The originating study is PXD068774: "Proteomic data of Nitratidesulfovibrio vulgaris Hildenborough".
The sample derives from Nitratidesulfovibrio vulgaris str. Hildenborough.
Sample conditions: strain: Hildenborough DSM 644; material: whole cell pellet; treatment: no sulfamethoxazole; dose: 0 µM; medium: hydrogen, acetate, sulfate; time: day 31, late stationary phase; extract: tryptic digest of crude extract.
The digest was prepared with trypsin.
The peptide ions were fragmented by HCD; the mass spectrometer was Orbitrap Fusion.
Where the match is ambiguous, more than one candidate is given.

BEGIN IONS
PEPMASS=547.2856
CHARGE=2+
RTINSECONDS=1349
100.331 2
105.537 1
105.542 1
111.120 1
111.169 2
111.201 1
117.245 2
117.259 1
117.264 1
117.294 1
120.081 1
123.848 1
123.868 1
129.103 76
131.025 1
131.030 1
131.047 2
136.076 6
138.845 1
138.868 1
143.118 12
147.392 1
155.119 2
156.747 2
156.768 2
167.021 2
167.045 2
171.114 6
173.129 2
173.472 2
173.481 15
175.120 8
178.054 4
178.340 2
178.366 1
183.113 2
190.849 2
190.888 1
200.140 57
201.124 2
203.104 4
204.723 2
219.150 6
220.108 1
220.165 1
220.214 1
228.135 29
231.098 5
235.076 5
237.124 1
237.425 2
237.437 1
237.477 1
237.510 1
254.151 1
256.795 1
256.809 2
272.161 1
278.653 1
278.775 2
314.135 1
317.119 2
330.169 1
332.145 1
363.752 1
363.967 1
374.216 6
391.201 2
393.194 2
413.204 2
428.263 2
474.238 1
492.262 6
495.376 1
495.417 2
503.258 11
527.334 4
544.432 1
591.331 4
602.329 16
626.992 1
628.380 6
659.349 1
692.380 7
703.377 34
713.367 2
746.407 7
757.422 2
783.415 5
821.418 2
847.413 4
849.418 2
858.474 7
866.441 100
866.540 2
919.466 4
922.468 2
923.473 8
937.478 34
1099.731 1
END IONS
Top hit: (cam)-VAYTVEQAR, 0.80
Neutral mass: 1092.557 Da
Peak annotations: 129.103 [a1], 136.076 [imm Y], 173.129 [internal-TV-CO], 175.120 [y1], 183.113 [internal-TV-H2O], 200.140 [a2], 201.124 [internal-TV], 228.135 [b2], 330.169 [internal-TVE], 374.216 [y3], 391.201 [b3], 474.238 [b4-H2O], 503.258 [y4], 602.329 [y5], 703.377 [y6], 849.418 [y7-NH3], 866.441 [y7], 937.478 [y8]